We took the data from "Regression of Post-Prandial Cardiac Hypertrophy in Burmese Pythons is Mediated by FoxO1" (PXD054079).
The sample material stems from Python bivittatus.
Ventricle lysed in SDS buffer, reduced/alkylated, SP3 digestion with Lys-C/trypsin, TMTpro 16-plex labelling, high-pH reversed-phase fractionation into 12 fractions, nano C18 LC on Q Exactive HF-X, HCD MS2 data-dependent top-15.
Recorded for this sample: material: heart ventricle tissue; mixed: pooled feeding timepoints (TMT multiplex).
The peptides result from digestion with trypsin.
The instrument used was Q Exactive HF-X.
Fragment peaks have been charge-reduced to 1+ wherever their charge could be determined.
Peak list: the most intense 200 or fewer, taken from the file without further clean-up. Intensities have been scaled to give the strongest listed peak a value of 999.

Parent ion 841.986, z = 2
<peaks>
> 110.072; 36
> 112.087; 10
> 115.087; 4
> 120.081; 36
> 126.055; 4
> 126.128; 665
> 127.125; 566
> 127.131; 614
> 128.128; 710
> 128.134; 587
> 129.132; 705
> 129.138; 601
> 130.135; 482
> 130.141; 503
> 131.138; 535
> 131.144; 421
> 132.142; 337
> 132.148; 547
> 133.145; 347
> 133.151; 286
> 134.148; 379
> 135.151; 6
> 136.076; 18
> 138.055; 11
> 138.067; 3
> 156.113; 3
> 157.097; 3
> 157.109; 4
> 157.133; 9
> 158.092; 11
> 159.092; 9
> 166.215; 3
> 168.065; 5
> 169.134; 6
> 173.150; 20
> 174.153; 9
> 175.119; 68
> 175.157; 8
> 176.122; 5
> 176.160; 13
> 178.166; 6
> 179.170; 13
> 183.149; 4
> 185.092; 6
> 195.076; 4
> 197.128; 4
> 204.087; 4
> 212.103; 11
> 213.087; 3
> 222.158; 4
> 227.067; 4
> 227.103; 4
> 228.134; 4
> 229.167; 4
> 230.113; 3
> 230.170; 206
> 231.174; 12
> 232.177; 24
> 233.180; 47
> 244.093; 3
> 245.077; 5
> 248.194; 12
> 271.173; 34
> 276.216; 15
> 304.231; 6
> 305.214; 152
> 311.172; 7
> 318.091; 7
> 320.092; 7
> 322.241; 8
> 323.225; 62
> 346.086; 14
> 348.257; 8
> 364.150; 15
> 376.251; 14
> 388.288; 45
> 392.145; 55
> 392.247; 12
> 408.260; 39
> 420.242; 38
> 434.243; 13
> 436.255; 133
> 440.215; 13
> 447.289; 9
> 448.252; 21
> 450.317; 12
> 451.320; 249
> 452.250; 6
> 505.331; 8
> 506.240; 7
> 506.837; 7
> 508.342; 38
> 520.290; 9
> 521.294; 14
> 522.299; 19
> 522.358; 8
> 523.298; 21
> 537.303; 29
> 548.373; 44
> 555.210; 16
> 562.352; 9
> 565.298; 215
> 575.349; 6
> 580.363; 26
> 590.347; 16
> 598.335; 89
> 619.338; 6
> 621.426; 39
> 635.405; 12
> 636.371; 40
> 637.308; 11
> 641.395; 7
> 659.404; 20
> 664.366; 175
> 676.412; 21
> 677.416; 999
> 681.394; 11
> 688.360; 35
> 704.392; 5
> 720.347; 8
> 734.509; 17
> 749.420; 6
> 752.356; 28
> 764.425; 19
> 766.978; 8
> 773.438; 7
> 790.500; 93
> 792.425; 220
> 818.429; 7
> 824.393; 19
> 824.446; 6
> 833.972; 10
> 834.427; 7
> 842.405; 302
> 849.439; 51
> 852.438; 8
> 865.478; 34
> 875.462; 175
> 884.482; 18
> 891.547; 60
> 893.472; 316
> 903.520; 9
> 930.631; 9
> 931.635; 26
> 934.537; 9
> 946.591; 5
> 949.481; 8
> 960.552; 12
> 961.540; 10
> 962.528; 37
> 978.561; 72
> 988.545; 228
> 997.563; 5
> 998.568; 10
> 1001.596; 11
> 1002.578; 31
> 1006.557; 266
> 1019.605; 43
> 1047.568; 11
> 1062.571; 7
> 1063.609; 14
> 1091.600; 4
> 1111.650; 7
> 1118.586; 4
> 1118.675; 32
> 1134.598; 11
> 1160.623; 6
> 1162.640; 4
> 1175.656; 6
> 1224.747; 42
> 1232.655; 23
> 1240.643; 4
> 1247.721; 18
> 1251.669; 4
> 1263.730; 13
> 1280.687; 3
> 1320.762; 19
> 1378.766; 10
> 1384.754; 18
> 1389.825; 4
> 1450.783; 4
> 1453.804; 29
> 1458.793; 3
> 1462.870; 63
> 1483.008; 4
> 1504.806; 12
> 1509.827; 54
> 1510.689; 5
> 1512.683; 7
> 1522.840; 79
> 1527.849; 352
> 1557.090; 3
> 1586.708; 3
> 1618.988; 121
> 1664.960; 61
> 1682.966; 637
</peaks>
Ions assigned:
y1+ +K[TMTpro]	451.320
y2+ +E	580.363
y3+ +P	677.416
y4+ +I	790.500
y5+ +T	891.547
y6+ +Q	1019.605
y7+ +V	1118.675
y8+ +E	1247.721
b1+ +[TMTpro]-M	436.255
b2+ +E	565.298
b3+ +V	664.366
b4+ +Q	792.425
b5+ +T	893.472
b6+ +I	1006.557
b8+ +PE	1232.655
y2-H2O+	562.352
y3-H2O+	659.404
y6-H2O+	1001.596
y6-NH3+	1002.578
b5-H2O+	875.462
b6-H2O+	988.545
a1+	408.260
a2+	537.303
a3+	636.371
a4+	764.425
a5+	865.478
a6+	978.561
p+	1682.966
int(QT-H2O)	212.103
int(PE)	227.103
int(VQ)	228.134
int(QT)	230.113
cleaved tag	305.214
tag reporter	126.128
tag reporter	127.125
tag reporter	127.131
tag reporter	128.128
tag reporter	128.134
tag reporter	129.132
tag reporter	129.138
tag reporter	130.135
tag reporter	130.141
tag reporter	131.138
tag reporter	131.144
tag reporter	132.142
tag reporter	132.148
tag reporter	133.145
tag reporter	133.151
tag reporter	134.148
tag reporter	135.151
Proposed sequence: [TMTpro]-MEVQTIPEK[TMTpro] (99%)
PTMs: a TMTpro tag on the N-terminus and a TMTpro tag on K9 | Monoisotopic mass: 1681.9570 Da | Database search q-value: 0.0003 | Measured neutral mass: 1681.957 Da | Residues the ladder does not order: none